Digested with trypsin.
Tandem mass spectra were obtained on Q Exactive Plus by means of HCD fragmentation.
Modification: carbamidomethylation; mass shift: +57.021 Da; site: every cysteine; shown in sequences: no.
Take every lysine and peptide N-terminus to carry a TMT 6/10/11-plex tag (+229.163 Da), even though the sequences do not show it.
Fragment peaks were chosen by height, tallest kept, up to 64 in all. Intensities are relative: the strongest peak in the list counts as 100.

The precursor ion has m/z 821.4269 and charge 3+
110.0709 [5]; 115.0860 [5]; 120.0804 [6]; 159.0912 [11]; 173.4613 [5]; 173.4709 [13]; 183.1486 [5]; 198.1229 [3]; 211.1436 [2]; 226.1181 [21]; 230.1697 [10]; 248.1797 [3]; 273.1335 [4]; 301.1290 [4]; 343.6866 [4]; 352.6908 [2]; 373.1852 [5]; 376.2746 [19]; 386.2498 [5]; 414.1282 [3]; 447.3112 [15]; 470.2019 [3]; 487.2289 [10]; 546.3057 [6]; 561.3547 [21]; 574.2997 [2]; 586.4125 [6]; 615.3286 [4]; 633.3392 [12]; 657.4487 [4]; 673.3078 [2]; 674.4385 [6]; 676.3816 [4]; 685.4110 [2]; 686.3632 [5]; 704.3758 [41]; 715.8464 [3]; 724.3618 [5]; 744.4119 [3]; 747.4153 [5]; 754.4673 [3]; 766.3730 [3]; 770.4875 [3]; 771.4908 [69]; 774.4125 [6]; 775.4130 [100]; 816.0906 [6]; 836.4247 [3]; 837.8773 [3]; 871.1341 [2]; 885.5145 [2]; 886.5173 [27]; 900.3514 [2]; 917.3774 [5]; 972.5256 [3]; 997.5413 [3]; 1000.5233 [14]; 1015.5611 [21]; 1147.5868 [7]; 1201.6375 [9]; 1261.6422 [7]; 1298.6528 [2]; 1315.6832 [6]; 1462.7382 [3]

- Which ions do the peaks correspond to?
  imm F 120.0804; imm W 159.0912; int(PL-CO) 183.1486; int(PQ-CO) 198.1229; int(PL) 211.1436; int(PQ) 226.1181; tag ion 230.1697; int(NW-CO) 273.1335; int(NW) 301.1290; int(PQF) 373.1852; y1+ 376.2746; y5++ 386.2498; y2+ 447.3112; int(PQFN) 487.2289; b4+ 546.3057; y3+ 561.3547; b5-H2O+ 615.3286; b5+ 633.3392; int(PQFNW) 673.3078; y4+ 674.4385; a6+ 676.3816; b6-H2O+ 686.3632; b6+ 704.3758; a7+ 747.4153; y5-NH3+ 754.4673; y5+ 771.4908; b7+ 775.4130; y6+ 886.5173; a9+ 972.5256; y7-H2O+ 997.5413; b9+ 1000.5233; y7+ 1015.5611; b10+ 1147.5868; y8+ 1201.6375; b11+ 1261.6422; y9-NH3+ 1298.6528; y9+ 1315.6832; y10+ 1462.7382

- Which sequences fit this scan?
  ASSASAAPQFNWEDPLNAK (prob. 0.99)

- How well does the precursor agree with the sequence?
  The theoretical value, m/z 821.4287, yields a relative error of -2.2 ppm.